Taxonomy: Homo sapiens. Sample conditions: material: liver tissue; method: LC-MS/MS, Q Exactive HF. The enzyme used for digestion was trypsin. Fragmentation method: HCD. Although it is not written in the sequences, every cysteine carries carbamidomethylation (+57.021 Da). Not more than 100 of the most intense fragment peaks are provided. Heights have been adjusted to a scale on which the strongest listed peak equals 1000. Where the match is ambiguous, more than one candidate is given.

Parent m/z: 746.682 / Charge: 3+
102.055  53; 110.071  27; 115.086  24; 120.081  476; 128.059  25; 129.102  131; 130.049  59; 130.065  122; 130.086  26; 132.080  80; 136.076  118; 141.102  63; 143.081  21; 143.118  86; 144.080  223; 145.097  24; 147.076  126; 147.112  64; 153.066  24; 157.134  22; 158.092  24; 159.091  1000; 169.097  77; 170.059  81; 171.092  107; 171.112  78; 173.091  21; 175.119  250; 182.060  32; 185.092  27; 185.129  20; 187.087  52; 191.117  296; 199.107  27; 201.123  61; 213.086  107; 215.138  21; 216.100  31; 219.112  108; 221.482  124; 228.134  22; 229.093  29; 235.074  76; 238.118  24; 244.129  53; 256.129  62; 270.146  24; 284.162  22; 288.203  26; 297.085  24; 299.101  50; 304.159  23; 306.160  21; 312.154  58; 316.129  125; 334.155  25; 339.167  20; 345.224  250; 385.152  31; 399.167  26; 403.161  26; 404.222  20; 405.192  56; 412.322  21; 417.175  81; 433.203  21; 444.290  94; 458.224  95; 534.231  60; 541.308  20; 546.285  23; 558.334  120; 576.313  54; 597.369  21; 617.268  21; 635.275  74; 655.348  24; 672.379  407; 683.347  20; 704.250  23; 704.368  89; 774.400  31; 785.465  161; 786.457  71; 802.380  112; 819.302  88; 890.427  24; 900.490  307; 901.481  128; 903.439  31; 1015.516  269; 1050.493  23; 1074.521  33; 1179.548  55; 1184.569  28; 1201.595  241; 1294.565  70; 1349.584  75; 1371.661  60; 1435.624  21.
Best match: AFWETPASM[Oxidation]WDDINNVGLR (very high)
Molecular formula: C100H144N26O31S; Theoretical neutral mass: 2237.0212 Da; Backbone bonds with an ion: 14 of 18; Observed mass: 2237.024 Da
Assignments: 102.055 imm. E, 120.081 imm. F, 141.102 int PA-CO, 143.118 int GL-CO, 158.092 y1-NH3, 159.091 imm. W, 169.097 int PA, 171.112 int GL, 175.119 y1, 191.117 a2, 199.107 int TP, 219.112 b2, 228.134 int IN, 229.093 int NN, 235.074 int SM[Oxidation], 238.118 int PAS-H2O, 256.129 int PAS, 270.146 int TPA, 288.203 y2, 306.160 int FW-CO, 316.129 int WE, 334.155 int FW, 345.224 y3, 399.167 int WET-H2O, 403.161 int PASM[Oxidation], 405.192 b3, 417.175 int WET, 444.290 y4, 534.231 b4, 541.308 y5-NH3, 558.334 y5, 617.268 b5-H2O, 635.275 b5, 655.348 y6-NH3, 672.379 y6, 785.465 y7, 802.380 y14++, 900.490 y8, 1015.516 y9, 1184.569 y10-NH3, 1201.595 y10, 1371.661 y12-CH4SO